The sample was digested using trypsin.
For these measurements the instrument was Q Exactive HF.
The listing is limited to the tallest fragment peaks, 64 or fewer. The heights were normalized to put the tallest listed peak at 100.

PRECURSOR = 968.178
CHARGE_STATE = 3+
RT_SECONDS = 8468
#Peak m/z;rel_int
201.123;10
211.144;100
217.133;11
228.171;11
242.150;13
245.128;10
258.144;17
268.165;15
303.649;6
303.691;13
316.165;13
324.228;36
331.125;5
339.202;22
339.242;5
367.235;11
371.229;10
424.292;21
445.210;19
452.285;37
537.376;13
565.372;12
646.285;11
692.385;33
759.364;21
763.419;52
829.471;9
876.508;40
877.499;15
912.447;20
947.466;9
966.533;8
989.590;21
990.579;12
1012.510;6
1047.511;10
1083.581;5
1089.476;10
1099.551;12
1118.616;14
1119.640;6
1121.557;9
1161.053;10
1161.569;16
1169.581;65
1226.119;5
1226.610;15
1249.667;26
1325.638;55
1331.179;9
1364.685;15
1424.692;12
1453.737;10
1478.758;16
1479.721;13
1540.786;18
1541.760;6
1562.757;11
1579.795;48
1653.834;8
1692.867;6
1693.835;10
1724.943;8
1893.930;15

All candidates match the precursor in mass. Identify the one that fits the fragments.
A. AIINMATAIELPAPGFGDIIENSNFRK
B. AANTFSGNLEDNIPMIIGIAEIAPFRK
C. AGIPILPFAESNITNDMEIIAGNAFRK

AGIPILPFAESNITNDMEIIAGNAFRK, option C. Count of matched b and y ions: 0 for A, 0 for B and 21 for C.

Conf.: high
Matched peaks: 692.385 y6, 763.419 y7, 876.508 y8, 989.590 y9, 1118.616 y10, 1249.667 y11, 1364.685 y12, 1478.758 y13, 1579.795 y14, 1692.867 y15, 1893.930 y17, 947.466 y17++, 1047.511 y19++, 1169.581 y21++, 1226.119 y22++, 1331.179 y24++, 242.150 b3, 339.202 b4, 452.285 b5, 565.372 b6, 1653.834 b16, 217.133 y3-NH3++, 1562.757 y14-NH3, 1161.053 y21-NH3++, 424.292 a5, 537.376 a6, 211.144 int IP, 245.128 int PF, 268.165 int GIP, 316.165 int PFA, 324.228 int IPI, 331.125 int ESN, 445.210 int PFAE, 646.285 int PFAESN, 1226.610 y22++ 13C
Likely also present: TVGIIGEDKVAGSIEIAAPLGVLAGIVPTTNPTSTTMFK/4 at m/z 968.03, with 201.123 b2, 258.144 b3, 371.229 b4, 912.447 y8, 1325.638 y12, 1724.943 b18